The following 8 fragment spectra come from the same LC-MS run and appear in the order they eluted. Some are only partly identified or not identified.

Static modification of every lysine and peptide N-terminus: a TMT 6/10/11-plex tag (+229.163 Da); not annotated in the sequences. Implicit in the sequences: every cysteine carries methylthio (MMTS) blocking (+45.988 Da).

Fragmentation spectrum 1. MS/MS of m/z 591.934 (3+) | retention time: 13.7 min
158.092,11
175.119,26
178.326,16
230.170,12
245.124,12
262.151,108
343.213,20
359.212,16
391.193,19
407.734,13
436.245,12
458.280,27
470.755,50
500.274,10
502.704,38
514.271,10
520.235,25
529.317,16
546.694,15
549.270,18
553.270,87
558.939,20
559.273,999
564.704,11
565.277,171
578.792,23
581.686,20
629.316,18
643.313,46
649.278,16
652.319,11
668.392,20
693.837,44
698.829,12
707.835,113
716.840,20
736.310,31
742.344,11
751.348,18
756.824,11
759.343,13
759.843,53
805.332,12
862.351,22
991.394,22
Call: EVAREGS(ph)SEEESR
Est. probability: 0.98
Alternative assignments: none
Molecular formula: C64[13C]4H114N20[15N]O32P; Observed mass: 1772.780 Da; Residues the ladder does not order: none
Fragment ions:
  158.09 y1-NH3
  175.12 y1
  230.17 intact tag
  245.12 y2-NH3
  262.15 y2
  343.21 b4++
  359.21 b1
  391.19 y3
  407.73 b5++
  436.25 b6++
  458.28 b2
  470.76 b7-H3PO4++
  514.27 b8-H3PO4++
  520.24 y4
  529.32 b3
  559.27 prec-H3PO4+++
  578.79 b9-H3PO4++
  643.31 b10-H3PO4++
  649.28 y5
  668.39 b4-NH3
  707.84 b11-H3PO4++
  736.31 y6
  751.35 b12-H3PO4++
  756.82 b11++
  805.33 y7-H3PO4
  862.35 y8-H3PO4
  991.39 y9-H3PO4

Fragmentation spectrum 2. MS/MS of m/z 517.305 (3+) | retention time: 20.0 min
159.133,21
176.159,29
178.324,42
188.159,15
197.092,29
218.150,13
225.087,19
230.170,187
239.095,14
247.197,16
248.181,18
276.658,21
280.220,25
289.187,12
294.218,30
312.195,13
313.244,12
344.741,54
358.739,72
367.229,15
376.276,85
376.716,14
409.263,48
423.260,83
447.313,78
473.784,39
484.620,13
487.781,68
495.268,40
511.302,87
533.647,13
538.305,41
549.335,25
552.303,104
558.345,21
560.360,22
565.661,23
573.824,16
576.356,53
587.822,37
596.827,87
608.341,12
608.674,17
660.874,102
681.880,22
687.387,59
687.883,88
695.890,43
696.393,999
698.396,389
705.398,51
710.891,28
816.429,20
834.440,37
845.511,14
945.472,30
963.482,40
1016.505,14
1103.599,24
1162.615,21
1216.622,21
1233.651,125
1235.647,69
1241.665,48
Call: KEEEEAK
Est. probability: 0.99
Alternative assignments: none
Molecular formula: C59[13C]12H119N12[15N]3O22; Observed mass: 1548.893 Da; Residues the ladder does not order: none
Fragment ions:
  230.17 intact tag
  294.22 b1++
  358.74 b2++
  376.28 y1
  423.26 b3++
  447.31 y2
  487.78 b4++
  511.30 prec-H2O+++
  552.30 b5++
  558.35 y3-H2O
  576.36 y3
  587.82 b6++
  687.39 y4-H2O
  705.40 y4
  816.43 y5-H2O
  834.44 y5
  845.51 b3
  945.47 y6-H2O
  963.48 y6
  1103.60 b5

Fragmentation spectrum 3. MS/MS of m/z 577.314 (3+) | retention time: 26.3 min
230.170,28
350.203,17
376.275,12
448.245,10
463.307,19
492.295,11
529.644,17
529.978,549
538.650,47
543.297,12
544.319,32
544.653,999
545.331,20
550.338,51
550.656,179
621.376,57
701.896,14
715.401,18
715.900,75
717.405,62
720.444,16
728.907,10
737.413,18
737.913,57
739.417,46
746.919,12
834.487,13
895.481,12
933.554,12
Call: ET(ph)TRVNVASSK
Est. probability: 0.50
Alternative assignments: ETT(ph)RVNVASSK (0.50)
The fragments leave the site open.
Observed mass: 1728.920 Da
Fragment ions, assuming the first:
  230.17 intact tag
  350.20 b4-H3PO4++
  376.28 y1
  463.31 y2
  543.30 b3-H3PO4
  544.65 prec-H3PO4+++
  545.33 y8++
  550.34 y3
  621.38 y4
  720.44 y5
  834.49 y6
  933.55 y7

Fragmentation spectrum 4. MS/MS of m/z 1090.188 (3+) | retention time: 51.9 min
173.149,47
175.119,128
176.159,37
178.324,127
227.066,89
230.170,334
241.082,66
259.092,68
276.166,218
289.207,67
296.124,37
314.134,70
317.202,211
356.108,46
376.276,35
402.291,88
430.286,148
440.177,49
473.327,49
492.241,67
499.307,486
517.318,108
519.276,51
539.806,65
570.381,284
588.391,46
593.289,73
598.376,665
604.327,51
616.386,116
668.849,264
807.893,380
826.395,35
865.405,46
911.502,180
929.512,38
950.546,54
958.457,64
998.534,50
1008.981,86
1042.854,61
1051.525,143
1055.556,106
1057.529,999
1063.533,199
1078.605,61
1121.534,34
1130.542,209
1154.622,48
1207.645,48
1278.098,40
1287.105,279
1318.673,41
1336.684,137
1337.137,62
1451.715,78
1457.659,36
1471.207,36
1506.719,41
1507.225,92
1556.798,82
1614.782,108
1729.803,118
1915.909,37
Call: SLSVPTDS(ph)GVTSVDYDEEQKTSETR
Est. probability: 0.80
Alternative assignments: SLSVPT(ph)DSGVTSVDYDEEQKTSETR (0.15)
The fragments leave the site open.
Observed mass: 3267.542 Da
Fragment ions, assuming the first:
  175.12 y1
  230.17 intact tag
  241.08 int(EE-H2O)
  259.09 int(EE)
  276.17 y2
  289.21 a1
  296.12 int(PTD-H2O)
  314.13 int(PTD)
  317.20 b1
  402.29 a2
  430.29 b2
  492.24 y4
  499.31 b3-H2O
  517.32 b3
  539.81 y7++
  588.39 a4
  593.29 y5
  598.38 b4-H2O
  604.33 y8++
  616.39 b4
  668.85 y9++
  807.89 y11++
  865.41 y12++
  911.50 b7-H2O
  929.51 b7
  950.55 y6
  958.46 y14++
  998.53 b8-H3PO4
  1008.98 y15++
  1055.56 b9-H3PO4
  1057.53 prec-H3PO4+++
  1078.61 y7
  1121.53 y18-H3PO4++
  1154.62 b10-H3PO4
  1207.65 y8
  1278.10 y21-H3PO4++
  1318.67 y9-H2O
  1336.68 y9
  1451.72 y10
  1556.80 b14-H3PO4
  1614.78 y11
  1729.80 y12
  1915.91 y14

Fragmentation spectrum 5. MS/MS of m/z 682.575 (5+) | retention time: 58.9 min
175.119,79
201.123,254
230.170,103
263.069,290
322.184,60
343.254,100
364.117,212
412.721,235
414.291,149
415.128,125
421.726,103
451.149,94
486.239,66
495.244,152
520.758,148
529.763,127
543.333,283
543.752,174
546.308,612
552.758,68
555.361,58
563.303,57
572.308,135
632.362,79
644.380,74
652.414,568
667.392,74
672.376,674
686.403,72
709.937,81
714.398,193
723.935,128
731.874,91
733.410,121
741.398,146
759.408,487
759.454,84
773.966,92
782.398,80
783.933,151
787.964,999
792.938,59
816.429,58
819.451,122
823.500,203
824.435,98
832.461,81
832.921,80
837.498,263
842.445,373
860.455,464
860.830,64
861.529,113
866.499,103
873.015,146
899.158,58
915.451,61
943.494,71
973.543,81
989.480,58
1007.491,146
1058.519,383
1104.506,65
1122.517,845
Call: TTGGPAPVVRPAIAGVATTTSLRADS(ph)PPAVIR
Est. probability: 0.80
Alternative assignments: TTGGPAPVVRPAIAGVATTTS(ph)LRADSPPAVIR (0.10)
The fragments leave the site open.
Observed mass: 3407.839 Da
Fragment ions, assuming the first:
  175.12 y1
  230.17 intact tag
  546.31 b4
  555.36 y5
  632.36 y12-H3PO4++
  652.41 y6
  667.39 b12++
  686.40 a6
  714.40 b6
  723.94 b13++
  731.87 y13++
  733.41 y14-H3PO4++
  759.45 b14++
  782.40 y14++
  783.93 y15-H3PO4++
  787.96 b15++
  819.45 y16-H3PO4++
  832.92 y15++
  837.50 b16++
  873.02 b17++
  899.16 y26+++

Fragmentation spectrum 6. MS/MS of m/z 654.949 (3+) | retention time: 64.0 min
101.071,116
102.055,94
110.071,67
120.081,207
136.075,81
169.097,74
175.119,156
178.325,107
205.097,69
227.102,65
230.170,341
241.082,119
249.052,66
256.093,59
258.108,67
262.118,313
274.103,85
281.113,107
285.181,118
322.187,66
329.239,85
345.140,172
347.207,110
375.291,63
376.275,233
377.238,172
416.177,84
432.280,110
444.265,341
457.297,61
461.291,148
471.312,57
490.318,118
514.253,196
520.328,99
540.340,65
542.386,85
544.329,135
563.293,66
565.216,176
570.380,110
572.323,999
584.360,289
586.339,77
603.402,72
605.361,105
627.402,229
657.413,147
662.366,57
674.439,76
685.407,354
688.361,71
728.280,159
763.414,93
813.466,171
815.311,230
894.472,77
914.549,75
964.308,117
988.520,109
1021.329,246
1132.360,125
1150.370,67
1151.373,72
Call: VDQLQEGCSYY(ph)FR
Est. probability: 0.95
Alternative assignments: none
Molecular formula: C80[13C]4H125N19[15N]O28PS2; Observed mass: 1961.825 Da; Residues the ladder does not order: none
Fragment ions:
  101.07 immonium Q
  102.06 immonium E
  120.08 immonium F
  136.08 immonium Y
  175.12 y1
  230.17 intact tag
  258.11 int(QE)
  322.19 y2
  329.24 b1
  444.27 b2
  544.33 a3
  565.22 y3
  572.32 b3
  657.41 a4
  685.41 b4
  728.28 y4
  813.47 b5
  815.31 y5
  964.31 y6
  1021.33 y7
  1132.36 y8-H2O
  1150.37 y8
  1151.37 y8 isotope

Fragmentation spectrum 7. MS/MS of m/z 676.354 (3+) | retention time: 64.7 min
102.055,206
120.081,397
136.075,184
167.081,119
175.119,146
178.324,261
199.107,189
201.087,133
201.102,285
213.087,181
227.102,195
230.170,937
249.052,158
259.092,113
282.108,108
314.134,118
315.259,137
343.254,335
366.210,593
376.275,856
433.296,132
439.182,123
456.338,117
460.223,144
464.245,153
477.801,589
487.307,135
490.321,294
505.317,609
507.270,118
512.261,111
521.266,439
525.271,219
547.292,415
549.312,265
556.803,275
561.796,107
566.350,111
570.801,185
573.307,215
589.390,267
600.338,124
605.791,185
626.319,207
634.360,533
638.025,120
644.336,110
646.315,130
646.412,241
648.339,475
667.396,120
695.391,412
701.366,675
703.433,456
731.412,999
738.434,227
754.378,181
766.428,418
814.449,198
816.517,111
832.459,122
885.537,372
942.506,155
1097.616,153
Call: IFVGGLS(ph)PDTPEEK
Est. probability: 0.99
Alternative assignments: none
Molecular formula: C83[13C]8H146N17[15N]2O30P; Observed mass: 2026.040 Da; Residues the ladder does not order: S7-D9
Fragment ions:
  102.06 immonium E
  120.08 immonium F
  230.17 intact tag
  314.13 int(PDT)
  315.26 a1
  343.25 b1
  366.21 y4++
  376.28 y1
  487.31 y2-H2O
  490.32 b2
  505.32 y2
  589.39 b3
  634.36 y3
  646.41 b4
  703.43 b5
  731.41 y4
  814.45 y5-H2O
  816.52 b6
  832.46 y5
  885.54 b7-H3PO4
  1097.62 b9-H3PO4

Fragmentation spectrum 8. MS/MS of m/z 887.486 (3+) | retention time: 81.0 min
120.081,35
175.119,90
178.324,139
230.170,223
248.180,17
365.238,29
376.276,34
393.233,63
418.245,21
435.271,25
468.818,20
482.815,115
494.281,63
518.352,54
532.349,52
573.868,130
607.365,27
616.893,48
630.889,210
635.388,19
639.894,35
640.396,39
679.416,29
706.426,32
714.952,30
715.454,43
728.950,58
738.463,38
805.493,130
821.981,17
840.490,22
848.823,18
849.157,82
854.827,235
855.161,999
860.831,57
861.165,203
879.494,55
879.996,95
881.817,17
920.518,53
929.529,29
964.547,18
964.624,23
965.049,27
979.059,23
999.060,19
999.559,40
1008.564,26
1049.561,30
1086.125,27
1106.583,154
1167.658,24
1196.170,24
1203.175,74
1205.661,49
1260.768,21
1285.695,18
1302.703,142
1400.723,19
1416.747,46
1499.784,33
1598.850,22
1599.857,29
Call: YTIKVT(ph)NPVGEDVASIFLR
Est. probability: 0.99
Alternative assignments: none
Molecular formula: C113[13C]8H197N26[15N]2O36P; Observed mass: 2659.436 Da; Residues the ladder does not order: S15-I16, F17-L18
Fragment ions:
  120.08 immonium F
  175.12 y1
  230.17 intact tag
  365.24 a1
  393.23 b1
  418.25 y3-NH3
  435.27 y3
  482.82 b4++
  494.28 b2
  532.35 b5++
  573.87 b6-H3PO4++
  607.37 b3
  630.89 b7-H3PO4++
  635.39 y5
  679.42 b8-H3PO4++
  706.43 y6
  728.95 b9-H3PO4++
  805.49 y7
  821.98 b11-H3PO4++
  854.83 prec-H3PO4+++
  879.49 b12-H3PO4++
  880.00 b12-H3PO4++ isotope
  881.82 prec-NH3+++
  920.52 y8
  964.55 b14-H3PO4++
  964.62 b4
  965.05 b14-H3PO4++ isotope
  1049.56 y9
  1106.58 y10
  1205.66 y11
  1260.77 b7-H3PO4
  1302.70 y12
  1416.75 y13
  1499.78 y14-H3PO4
  1598.85 y15-H3PO4
  1599.86 y15-H3PO4 isotope

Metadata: The sample was prepared from Mus musculus. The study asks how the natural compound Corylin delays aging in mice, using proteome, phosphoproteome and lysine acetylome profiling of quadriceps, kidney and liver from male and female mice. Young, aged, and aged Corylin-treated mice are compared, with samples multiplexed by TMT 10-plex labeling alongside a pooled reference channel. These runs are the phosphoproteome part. enzyme=trypsin. Measurements were performed with Orbitrap Fusion Lumos as the instrument.